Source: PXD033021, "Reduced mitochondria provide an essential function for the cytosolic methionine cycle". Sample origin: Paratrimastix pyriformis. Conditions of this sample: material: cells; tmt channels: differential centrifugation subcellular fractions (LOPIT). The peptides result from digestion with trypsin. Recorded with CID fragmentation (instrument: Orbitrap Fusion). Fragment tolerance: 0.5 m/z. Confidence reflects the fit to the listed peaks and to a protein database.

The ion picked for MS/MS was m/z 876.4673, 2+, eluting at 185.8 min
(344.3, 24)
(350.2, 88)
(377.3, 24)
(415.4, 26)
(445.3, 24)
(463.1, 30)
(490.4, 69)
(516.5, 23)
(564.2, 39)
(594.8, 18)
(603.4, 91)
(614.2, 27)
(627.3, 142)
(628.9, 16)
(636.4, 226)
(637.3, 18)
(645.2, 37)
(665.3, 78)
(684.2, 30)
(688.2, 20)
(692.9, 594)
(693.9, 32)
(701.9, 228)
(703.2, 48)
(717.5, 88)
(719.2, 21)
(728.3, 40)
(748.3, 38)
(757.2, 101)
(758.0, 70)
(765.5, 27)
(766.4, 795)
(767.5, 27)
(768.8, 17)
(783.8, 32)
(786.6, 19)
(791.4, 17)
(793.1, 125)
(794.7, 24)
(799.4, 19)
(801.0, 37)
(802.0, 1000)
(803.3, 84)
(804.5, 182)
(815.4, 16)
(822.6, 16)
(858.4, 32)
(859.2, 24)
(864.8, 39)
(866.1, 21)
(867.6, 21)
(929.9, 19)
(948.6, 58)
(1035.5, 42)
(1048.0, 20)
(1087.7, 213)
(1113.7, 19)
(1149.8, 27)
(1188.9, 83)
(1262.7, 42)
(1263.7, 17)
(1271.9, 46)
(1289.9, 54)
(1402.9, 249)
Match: [TMT6plex]-FLLNSPWTTIEAM
Confidence in the match: 0.99
Mass error: +1.9 ppm; Intensity explained: 27%; Bond coverage: 9 of 12; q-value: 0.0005; Precursor neutral mass: 1750.920 Da; Order not shown by the fragments: P6-W7, E11-M13
Peak labels: b10 = 1402.9; b7 = 1087.7; b5 = 804.5; b3 = 603.4; b4 = 717.5; y3 = 350.2; b8 = 1188.9; y6 = 665.3; b2 = 490.4; y8 = 948.6; b9 = 1289.9; b9-H2O = 1271.9; y9 = 1035.5; y11 = 1262.7; y5 = 564.2; y4 = 463.1; y10 = 1149.8; b1 = 377.3; y4-H2O = 445.3; parent-H2O^2 = 867.6; b5-H2O = 786.6; y11 isotope = 1263.7